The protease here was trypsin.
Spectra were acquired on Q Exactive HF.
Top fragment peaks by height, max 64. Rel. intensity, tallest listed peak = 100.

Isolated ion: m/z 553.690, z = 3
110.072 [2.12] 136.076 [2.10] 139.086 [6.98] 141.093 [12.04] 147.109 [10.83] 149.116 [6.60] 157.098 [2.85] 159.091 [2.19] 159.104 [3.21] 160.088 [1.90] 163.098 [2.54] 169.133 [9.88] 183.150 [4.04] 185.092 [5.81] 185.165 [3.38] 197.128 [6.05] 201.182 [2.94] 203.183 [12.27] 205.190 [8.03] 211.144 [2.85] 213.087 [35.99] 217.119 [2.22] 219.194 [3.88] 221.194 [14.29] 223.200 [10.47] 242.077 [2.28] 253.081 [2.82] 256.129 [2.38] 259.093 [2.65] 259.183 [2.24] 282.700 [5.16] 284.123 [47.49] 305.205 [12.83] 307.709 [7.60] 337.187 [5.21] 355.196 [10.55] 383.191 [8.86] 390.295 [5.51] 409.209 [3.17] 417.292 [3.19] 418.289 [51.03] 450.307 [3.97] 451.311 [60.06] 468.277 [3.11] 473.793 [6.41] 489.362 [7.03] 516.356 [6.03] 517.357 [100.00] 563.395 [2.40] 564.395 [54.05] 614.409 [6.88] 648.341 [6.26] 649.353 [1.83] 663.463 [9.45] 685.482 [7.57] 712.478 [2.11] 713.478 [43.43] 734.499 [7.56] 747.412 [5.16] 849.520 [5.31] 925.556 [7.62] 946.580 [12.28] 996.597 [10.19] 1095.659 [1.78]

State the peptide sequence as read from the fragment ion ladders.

The neutral mass is 1658.048 Da for the 3+ precursor at m/z 553.690.

From the C-terminus, the y series, with water plus one proton (19.018) as its origin:
y1 451.311: +432.293 = K(+304.21)
y2 564.395: +113.084 = L/I
y3 663.463: +99.068 = V
y4 734.499: +71.036 = A
y5 849.520: +115.021 = D
y6 946.580: +97.060 = P
Remaining mass between the last y ion and MH+: 712.48 = an unassigned stretch

With a proton (1.007) as the starting point, the b ladder from the N-terminus reads:
b1 418.289: +417.282 = L/I with the terminal +304.21
b2 517.357: +99.068 = V
b3 614.409: +97.052 = P
b4 713.478: +99.069 = V
b6 925.556: +212.078 = a gap that may be D + P (this step gives no order)
b7 996.597: +71.041 = A
b8 1095.659: +99.062 = V
Step from the last b ion to MH+ less water: 545.39 = a gap that may be K(+304.21) + L/I (this step gives no order)

The peptide [iTRAQ8plex]-LVPVPDAVLK[iTRAQ8plex] is the match, with a theoretical mass of 1658.059 Da. These steps cannot tell L from I.

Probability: 99%
Annotated peaks: 169.133 is internal VP-CO, 197.128 is internal VP, 213.087 is internal PD, 282.700 is y2++, 284.123 is internal PDA, 383.191 is internal VPDA, 390.295 is a1, 418.289 is b1, 451.311 is y1, 473.793 is y6++, 489.362 is a2, 517.357 is b2, 564.395 is y2, 614.409 is b3, 663.463 is y3, 685.482 is a4, 713.478 is b4, 734.499 is y4, 849.520 is y5, 925.556 is b6, 946.580 is y6, 996.597 is b7, 1095.659 is b8